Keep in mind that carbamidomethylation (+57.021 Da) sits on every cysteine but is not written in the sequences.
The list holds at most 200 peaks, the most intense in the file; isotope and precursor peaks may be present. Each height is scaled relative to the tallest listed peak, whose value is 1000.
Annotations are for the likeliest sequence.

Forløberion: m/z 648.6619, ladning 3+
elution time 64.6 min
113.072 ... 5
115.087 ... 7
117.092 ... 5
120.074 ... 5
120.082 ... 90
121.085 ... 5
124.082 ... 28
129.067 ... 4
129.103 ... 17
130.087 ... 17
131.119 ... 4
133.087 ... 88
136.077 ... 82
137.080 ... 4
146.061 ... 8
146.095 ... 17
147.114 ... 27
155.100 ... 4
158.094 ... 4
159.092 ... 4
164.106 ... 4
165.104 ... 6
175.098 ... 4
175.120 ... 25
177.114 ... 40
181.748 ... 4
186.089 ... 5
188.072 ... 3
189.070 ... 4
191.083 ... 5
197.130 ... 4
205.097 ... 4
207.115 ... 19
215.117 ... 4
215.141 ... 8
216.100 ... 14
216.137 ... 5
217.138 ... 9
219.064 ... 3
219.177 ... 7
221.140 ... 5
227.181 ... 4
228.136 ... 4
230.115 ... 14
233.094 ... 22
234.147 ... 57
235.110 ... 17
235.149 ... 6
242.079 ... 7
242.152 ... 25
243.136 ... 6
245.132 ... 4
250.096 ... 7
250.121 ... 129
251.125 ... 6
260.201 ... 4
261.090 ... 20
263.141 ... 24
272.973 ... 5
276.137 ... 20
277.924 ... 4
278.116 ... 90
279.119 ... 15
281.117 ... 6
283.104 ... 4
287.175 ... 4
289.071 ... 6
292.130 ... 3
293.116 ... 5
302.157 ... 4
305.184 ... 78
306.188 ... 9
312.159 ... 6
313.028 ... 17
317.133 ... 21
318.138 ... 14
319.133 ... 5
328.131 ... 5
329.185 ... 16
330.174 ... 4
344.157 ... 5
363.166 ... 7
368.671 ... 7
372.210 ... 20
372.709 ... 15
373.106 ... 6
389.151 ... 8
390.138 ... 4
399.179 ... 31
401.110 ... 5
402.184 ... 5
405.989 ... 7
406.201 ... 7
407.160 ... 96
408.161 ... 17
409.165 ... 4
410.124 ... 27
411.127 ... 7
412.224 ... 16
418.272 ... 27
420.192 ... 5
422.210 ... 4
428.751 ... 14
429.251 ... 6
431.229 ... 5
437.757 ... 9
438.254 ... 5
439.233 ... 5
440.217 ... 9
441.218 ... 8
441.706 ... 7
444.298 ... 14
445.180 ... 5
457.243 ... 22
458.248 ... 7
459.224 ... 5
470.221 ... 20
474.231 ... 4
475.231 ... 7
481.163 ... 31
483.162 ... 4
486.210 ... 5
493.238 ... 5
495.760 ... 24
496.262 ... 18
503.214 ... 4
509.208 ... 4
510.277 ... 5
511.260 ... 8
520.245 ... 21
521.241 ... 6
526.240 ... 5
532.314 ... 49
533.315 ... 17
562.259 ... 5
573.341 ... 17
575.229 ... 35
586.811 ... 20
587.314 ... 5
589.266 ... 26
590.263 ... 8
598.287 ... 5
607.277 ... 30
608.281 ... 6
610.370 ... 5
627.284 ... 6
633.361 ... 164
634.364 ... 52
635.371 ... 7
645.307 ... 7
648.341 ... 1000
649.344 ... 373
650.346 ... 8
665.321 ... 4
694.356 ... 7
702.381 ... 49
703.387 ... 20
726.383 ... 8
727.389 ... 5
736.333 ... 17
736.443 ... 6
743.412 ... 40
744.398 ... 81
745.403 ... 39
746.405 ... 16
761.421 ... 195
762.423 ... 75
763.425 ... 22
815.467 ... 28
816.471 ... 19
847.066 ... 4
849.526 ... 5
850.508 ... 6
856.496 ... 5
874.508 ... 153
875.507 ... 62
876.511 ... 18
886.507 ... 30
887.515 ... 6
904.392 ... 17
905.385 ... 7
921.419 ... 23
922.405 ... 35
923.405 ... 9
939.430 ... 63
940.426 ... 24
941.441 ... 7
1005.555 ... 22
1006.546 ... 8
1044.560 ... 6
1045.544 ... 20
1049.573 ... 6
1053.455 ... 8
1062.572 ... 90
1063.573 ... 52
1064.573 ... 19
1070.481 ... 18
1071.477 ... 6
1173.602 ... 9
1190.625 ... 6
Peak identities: 120.08 [immonium F], 121.09 [immonium F 13C], 129.10 [y1-H2O], 130.09 [y1-NH3], 136.08 [immonium Y], 137.08 [immonium Y 13C], 147.11 [y1], 158.09 [internal-QG-CO], 186.09 [internal-QG], 189.07 [internal-GM], 207.12 [internal-SF-CO], 215.14 [internal-EL-CO], 216.10 [internal-TN], 216.14 [y2-H2O], 217.14 [internal-MI-CO], 228.14 [internal-NI], 230.12 [internal-QT], 234.15 [y2], 235.11 [internal-SF], 235.15 [y2 13C], 242.15 [internal-IQ], 243.14 [internal-EL], 245.13 [internal-MI], 250.12 [a2], 251.13 [a2 13C], 261.09 [b2-NH3], 276.14 [internal-FQ], 278.12 [b2], 279.12 [b2 13C], 287.18 [y3-H2O], 293.12 [internal-YE], 302.16 [internal-GMI], 305.18 [y3], 306.19 [y3 13C], 317.13 [internal-QGM], 329.19 [internal-TNI], 344.16 [internal-QTN], 363.17 [internal-SFQ], 372.21 [y7-H2O 2+], 372.71 [y7-H2O 2+ 13C], 389.15 [b3-H2O], 390.14 [b3-NH3], 406.20 [internal-YEL], 407.16 [b3], 408.16 [b3 13C], 409.17 [b3 13C2], 418.27 [y4], 420.19 [internal-SFQG], 428.75 [y8-H2O 2+], 429.25 [y8-H2O 2+ 13C], 437.76 [y8 2+], 457.24 [internal-IQTN], 458.25 [internal-IQTN 13C], 503.21 [b4-NH3], 520.25 [b4], 532.31 [y5], 533.32 [y5 13C], 586.81 [y11-H2O 2+], 587.31 [y11-H2O 2+ 13C], 589.27 [b5-H2O], 607.28 [b5], 608.28 [b5 13C], 633.36 [y6], 634.36 [y6 13C], 635.37 [y6 13C2], 736.33 [b6-H2O], 743.41 [y7-H2O], 744.40 [y7-NH3], 745.40 [y7-NH3 13C], 746.41 [y7-NH3 13C2], 761.42 [y7], 762.42 [y7 13C], 763.43 [y7 13C2], 856.50 [y8-H2O], 874.51 [y8], 875.51 [y8 13C], 876.51 [y8 13C2], 921.42 [b8-H2O], 922.41 [b8-NH3], 923.41 [b8-NH3 13C], 939.43 [b8], 940.43 [b8 13C], 1005.56 [y9], 1044.56 [y10-H2O], 1045.54 [y10-NH3], 1062.57 [y10], 1063.57 [y10 13C], 1064.57 [y10 13C2], 1173.60 [y11-NH3], 1190.63 [y11]
Top hit: NYELSFQGMIQTNIASK
Posterior probability: 99%
Chemical formula: C85H134N22O28S
Monoisotopic mass: 1942.9459 Da
Organism: Homo sapiens
Precursor neutral mass: 1942.964 Da

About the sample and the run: Material from Homo sapiens was analysed. The proteins underwent trypsin digestion. Fragmentation was done with HCD.